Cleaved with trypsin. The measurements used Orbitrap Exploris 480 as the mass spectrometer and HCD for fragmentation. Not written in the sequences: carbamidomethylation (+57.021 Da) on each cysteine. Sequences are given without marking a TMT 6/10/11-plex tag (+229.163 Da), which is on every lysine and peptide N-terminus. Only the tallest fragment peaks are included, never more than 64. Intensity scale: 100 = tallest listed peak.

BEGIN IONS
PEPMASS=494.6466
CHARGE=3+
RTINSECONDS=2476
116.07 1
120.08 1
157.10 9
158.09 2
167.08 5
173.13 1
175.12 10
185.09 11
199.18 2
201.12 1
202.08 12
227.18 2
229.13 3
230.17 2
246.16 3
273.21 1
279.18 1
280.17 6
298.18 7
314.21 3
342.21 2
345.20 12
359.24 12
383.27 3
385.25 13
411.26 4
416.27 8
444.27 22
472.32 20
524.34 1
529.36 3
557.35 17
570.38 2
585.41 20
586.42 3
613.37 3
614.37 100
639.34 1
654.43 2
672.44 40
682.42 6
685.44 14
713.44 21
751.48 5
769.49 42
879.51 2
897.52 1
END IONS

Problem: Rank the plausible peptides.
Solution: DVLGVPSLIIAR (prob. 0.99)

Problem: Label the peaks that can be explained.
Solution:
175.12  y1
246.16  y2
359.24  y3
472.32  y4
585.41  y5
672.44  y6
769.49  y7
385.25  y7 2+
345.20  b1
444.27  b2
557.35  b3
614.37  b4
713.44  b5
897.52  b7
158.09  y1-NH3
229.13  y2-NH3
342.21  y3-NH3
654.43  y6-H2O
751.48  y7-H2O
879.51  b7-H2O
416.27  a2
529.36  a3
685.44  a5
157.10  int GV
167.08  int PS-H2O
173.13  int SL-CO
185.09  int PS
199.18  int LI-CO
201.12  int SL
227.18  int LI
280.17  int PSL-H2O
298.18  int PSL
314.21  int SLI
411.26  int PSLI
524.34  int PSLII
230.17  tag ion

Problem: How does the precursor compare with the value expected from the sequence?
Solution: The calculated m/z is 494.6466, so the error is 0.0 ppm.

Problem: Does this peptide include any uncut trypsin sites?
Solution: No, none.